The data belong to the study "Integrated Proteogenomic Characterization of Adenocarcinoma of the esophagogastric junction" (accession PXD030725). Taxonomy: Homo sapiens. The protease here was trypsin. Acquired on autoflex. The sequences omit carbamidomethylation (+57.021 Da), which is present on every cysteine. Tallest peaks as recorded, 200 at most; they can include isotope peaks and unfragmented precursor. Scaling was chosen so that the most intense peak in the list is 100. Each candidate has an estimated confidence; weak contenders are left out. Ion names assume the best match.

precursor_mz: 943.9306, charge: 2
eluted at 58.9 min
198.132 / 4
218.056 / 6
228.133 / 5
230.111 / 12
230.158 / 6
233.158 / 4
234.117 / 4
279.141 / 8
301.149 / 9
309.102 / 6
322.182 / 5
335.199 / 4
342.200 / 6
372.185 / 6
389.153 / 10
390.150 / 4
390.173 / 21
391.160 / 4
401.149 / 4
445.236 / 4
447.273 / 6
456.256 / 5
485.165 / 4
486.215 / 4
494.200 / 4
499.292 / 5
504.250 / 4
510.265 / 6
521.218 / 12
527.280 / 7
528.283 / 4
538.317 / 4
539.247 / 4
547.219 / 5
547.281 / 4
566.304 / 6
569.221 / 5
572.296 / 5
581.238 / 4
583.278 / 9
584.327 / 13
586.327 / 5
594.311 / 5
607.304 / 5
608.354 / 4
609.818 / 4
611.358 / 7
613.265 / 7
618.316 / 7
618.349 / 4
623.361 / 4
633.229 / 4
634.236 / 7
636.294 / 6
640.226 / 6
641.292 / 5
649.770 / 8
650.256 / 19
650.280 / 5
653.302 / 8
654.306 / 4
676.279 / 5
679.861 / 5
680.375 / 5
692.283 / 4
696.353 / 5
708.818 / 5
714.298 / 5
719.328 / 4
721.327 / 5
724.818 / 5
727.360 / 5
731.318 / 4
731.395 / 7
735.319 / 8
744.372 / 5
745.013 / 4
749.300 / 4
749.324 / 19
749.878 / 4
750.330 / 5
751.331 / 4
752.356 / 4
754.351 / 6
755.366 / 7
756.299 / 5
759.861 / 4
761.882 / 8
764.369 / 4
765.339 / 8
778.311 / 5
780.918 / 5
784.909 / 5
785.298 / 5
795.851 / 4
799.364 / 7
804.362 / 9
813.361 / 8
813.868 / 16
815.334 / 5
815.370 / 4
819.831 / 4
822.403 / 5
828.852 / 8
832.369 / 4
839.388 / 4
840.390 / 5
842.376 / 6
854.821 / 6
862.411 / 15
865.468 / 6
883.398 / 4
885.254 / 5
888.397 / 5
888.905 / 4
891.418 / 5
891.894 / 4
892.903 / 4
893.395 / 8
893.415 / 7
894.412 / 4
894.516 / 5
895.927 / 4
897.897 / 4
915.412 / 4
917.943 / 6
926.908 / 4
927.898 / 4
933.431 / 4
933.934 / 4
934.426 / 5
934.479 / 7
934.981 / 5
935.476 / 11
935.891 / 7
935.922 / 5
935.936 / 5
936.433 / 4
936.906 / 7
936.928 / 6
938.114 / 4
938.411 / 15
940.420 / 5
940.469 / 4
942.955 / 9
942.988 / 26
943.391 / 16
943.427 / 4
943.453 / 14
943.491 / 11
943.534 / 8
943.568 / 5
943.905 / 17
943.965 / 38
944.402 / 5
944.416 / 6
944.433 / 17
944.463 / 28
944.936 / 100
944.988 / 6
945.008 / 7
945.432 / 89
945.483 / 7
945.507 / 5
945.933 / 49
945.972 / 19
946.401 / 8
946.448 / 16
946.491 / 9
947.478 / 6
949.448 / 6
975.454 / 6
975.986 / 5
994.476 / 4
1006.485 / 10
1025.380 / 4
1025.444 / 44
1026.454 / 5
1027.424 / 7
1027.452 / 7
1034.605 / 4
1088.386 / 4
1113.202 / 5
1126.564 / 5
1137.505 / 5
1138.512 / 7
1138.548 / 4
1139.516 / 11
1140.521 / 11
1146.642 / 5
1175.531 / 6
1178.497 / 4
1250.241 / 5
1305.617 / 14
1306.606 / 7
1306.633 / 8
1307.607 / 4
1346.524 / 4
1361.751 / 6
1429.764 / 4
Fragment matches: {"342.200": "internal EVL", "390.173": "b_3", "521.218": "b_4", "633.229": "b_5-NH3", "650.256": "b_5", "731.318": "b_6-H2O", "735.319": "y_6-NH3", "749.324": "b_6", "750.330": "b_6 M+1", "751.331": "b_6 M+2", "752.356": "y_6", "804.362": "y_14-H2O^2", "813.361": "y_14^2", "862.411": "b_7", "938.411": "y_8", "949.448": "b_8", "1006.485": "b_9", "1025.444": "y_9", "1026.454": "y_9 M+1", "1138.512": "y_10"}
Leading candidate: NFQMEVLSGEQNMMTK
Match probability: 99%
Close rivals: none
Elemental formula: C78H127N21O27S3
Precursor error: +5.0 ppm
Explained intensity: 14%
Bonds covered: 9 of 15
Organism: Homo sapiens
Precursor neutral mass: 1885.847 Da
Stretches of unproven order: N1-F2, Q11-K16